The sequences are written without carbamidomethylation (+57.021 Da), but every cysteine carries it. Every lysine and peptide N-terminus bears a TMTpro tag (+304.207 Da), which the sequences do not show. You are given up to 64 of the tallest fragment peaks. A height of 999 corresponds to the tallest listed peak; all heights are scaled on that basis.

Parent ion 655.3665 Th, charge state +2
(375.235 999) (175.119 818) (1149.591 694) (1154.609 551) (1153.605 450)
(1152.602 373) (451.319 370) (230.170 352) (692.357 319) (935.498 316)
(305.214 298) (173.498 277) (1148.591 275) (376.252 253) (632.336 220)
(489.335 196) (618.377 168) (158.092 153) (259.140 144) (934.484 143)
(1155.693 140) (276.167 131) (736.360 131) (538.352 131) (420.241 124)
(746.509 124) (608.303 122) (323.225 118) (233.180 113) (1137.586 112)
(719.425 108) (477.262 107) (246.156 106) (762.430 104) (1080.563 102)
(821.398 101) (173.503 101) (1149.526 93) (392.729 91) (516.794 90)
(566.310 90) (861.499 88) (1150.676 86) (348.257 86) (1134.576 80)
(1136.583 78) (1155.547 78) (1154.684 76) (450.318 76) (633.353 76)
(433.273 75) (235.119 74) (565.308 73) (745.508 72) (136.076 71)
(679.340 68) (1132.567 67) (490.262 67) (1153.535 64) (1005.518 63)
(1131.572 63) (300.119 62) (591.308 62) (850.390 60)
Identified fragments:
175.119: y1 +R
276.167: y2 +T
375.235: y3 +V
490.262: y4 +D
591.308: y5 +T
692.357: y6 +T
821.398: y7 +E
934.484: y8 +I
376.252: b1 +A
489.335: b2 +I
618.377: b3 +E
719.425: b4 +T
935.498: b6 +TD
158.092: y1-NH3
259.140: y2-NH3
348.257: a1
305.214: cleaved tag
Top hit: AIETTDVTR, secure
Precursor error: -1.9 ppm
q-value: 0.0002
Observed mass: 1308.718 Da
Order not fixed by the main ion series: none

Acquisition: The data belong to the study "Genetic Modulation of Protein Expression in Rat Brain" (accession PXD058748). Material from Rattus norvegicus was analysed. Sample details: material: whole brain. Digestion: trypsin. Spectra were recorded on Orbitrap Fusion using HCD fragmentation.